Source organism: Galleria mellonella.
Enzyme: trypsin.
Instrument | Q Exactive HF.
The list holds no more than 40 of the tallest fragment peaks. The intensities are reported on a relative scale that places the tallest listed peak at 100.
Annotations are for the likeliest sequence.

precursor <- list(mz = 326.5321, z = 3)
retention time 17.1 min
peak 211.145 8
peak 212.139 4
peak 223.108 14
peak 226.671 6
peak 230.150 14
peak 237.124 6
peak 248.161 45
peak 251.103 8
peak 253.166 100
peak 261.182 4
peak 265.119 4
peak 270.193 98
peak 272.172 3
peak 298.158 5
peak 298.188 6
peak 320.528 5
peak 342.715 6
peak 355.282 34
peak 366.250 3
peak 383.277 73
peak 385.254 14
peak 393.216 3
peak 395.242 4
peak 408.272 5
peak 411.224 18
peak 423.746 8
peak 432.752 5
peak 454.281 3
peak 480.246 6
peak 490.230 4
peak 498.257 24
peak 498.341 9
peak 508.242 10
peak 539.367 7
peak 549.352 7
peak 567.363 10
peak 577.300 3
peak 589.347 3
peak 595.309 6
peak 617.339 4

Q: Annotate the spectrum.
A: 248.16 is y2 +TK | 411.22 is y3 +Y | 498.26 is y4 +S | 595.31 is y5 +P | 298.16 is y5^2+ | 432.75 is y7^2+ +RL | 270.19 is b2 +LR | 383.28 is b3 +L | 567.36 is b5 +PS | 230.15 is y2-18 | 393.22 is y3-18 | 480.25 is y4-18 | 577.30 is y5-18 | 423.75 is y7-18^2+ | 253.17 is b2-17 | 366.25 is b3-17 | 549.35 is b5-18 | 355.28 is a3 | 539.37 is a5 | 320.53 is prec-18^3+ | 211.15 is internal LP | 223.11 is internal SY-28 | 237.12 is internal YT-28 | 251.10 is internal SY | 265.12 is internal YT | 454.28 is internal RLPS

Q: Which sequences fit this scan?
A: LRLPSYTK, 0.99